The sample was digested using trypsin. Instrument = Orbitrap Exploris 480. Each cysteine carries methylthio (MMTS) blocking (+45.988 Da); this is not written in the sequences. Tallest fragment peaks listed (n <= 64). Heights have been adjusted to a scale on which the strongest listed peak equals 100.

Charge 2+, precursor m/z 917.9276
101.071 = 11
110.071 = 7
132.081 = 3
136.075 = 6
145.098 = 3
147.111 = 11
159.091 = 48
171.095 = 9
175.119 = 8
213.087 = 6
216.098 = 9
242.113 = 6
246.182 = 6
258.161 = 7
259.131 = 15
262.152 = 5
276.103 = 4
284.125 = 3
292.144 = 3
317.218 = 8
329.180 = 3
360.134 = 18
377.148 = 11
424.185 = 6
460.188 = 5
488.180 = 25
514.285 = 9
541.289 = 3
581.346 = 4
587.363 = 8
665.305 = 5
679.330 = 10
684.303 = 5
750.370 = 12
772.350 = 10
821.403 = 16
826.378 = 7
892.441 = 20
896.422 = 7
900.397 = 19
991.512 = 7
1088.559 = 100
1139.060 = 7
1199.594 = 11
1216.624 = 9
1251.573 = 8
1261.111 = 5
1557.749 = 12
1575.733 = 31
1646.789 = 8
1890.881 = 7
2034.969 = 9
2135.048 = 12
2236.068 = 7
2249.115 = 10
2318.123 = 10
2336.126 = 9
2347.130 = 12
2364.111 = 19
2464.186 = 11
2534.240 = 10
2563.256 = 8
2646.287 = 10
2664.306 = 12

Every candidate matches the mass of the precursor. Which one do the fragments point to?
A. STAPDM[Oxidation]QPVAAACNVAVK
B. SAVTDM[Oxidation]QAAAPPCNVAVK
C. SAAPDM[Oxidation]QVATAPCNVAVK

A, peptide STAPDM[Oxidation]QPVAAACNVAVK.

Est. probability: 99%
Labelled peaks:
- imm(Q), 101.071
- y1, 147.111
- b3-H2O, 242.113
- y2, 246.182
- int. APD, 284.125
- y3, 317.218
- int. PDM[Oxidation]Q, 488.180
- y6, 679.330
- int. PDM[Oxidation]QPV, 684.303
- y7, 750.370
- y8, 821.403
- y9, 892.441
- y10, 991.512
- y11, 1088.559
- y12-NH3, 1199.594
- y12, 1216.624
- y15-H2O, 1557.749
- y15, 1575.733
- y16, 1646.789